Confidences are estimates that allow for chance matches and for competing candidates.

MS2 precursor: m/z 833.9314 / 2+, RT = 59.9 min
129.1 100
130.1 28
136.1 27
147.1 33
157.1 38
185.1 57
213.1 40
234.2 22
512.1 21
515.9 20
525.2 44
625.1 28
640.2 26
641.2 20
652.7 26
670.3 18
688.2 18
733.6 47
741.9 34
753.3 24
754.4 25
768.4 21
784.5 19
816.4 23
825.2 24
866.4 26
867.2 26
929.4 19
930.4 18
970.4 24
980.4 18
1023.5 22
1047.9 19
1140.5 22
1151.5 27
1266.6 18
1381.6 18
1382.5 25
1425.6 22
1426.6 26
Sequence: none found
Neutral mass: 1665.848 Da

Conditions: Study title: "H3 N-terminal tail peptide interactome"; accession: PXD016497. Species sampled: Xenopus laevis. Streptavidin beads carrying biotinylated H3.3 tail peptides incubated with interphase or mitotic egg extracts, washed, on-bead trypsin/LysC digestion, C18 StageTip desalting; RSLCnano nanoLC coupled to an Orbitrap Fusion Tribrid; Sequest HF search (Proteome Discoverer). Sample conditions: material: egg extract; extract: biotinylated H3.3 N-terminal tail peptide pull-down, streptavidin beads. Cleaved with trypsin. Fragmentation type: HCD. The fragment scans are low resolution (about ±0.5 m/z).